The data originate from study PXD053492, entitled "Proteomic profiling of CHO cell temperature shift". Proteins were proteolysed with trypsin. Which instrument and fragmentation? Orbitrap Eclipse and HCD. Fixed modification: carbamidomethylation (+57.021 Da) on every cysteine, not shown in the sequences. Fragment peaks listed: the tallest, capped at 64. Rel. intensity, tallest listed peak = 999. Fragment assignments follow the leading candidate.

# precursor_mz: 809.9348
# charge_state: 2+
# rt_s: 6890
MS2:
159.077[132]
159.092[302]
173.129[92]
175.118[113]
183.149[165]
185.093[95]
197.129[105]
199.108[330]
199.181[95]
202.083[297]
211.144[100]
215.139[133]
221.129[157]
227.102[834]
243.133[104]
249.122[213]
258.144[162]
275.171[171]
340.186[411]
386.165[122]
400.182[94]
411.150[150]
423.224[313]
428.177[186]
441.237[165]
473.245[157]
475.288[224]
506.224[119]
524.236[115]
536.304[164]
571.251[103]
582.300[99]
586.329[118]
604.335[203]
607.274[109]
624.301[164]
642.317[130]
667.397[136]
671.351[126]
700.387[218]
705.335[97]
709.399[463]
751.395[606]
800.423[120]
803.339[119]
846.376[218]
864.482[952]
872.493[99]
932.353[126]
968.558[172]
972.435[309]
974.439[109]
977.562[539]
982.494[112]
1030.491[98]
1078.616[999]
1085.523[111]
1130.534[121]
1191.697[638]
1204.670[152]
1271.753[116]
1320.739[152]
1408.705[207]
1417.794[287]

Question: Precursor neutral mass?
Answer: It is 1617.855 Da, since (m/z − 1.00728) × 2 gives that value.

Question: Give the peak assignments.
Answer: {"y2 +QK": 275.171, "y4 +SI": 475.288, "y5 +E": 604.335, "y6 +F": 751.395, "y7 +L": 864.482, "y8 +I": 977.562, "y9 +T": 1078.616, "y10 +L": 1191.697, "y11 +E": 1320.739, "y12 +P": 1417.794, "y12^2": 709.399, "b2 +SN": 202.083, "b4 +PE": 428.177, "y2-NH3": 258.144, "b4-NH3": 411.150, "b5-NH3": 524.236, "b6-H2O": 624.301, "a4": 400.182, "int LT-H2O": 197.129, "int PE-CO": 199.108, "int LT": 215.139, "int PE": 227.102, "int EL": 243.133, "int PEL": 340.186, "int PELT": 441.237}

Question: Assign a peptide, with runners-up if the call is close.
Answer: SNPELTILFESIQK
Confidence in the match: 99%